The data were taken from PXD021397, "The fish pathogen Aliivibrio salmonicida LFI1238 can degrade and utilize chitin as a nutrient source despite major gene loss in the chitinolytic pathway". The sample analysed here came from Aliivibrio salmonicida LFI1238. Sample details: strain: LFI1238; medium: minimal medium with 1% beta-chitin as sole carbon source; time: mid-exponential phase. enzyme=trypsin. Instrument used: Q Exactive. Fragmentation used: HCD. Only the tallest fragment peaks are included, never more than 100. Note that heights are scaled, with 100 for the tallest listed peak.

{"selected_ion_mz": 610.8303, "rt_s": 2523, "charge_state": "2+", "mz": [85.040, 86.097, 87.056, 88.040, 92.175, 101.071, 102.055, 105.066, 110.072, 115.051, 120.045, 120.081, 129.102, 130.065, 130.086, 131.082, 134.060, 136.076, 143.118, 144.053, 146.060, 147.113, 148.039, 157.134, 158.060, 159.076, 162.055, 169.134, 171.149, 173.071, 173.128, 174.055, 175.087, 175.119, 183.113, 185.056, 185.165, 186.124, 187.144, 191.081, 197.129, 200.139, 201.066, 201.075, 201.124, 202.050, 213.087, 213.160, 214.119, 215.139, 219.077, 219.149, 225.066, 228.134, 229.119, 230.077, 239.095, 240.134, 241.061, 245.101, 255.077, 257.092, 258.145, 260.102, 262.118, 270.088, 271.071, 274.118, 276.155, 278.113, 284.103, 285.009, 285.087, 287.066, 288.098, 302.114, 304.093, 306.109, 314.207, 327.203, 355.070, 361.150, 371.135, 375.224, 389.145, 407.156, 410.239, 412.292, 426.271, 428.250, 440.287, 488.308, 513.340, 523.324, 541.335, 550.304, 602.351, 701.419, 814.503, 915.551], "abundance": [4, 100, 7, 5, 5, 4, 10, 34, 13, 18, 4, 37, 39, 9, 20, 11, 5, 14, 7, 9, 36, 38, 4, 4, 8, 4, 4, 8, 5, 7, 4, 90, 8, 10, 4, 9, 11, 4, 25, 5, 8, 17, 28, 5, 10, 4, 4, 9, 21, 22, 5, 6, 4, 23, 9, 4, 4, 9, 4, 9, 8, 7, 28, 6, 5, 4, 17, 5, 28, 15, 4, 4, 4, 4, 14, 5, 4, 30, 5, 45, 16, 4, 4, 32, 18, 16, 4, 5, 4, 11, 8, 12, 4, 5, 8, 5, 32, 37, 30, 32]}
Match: AIAAELNIDYK [low, 45%]
What each peak is:
86.097 → immonium L/I
87.056 → immonium N
88.040 → immonium D
102.055 → immonium E
129.102 → y(1)-H2O
130.086 → y(1)-NH3
136.076 → immonium Y
147.113 → y(1)
157.134 → a(2)
327.203 → b(4)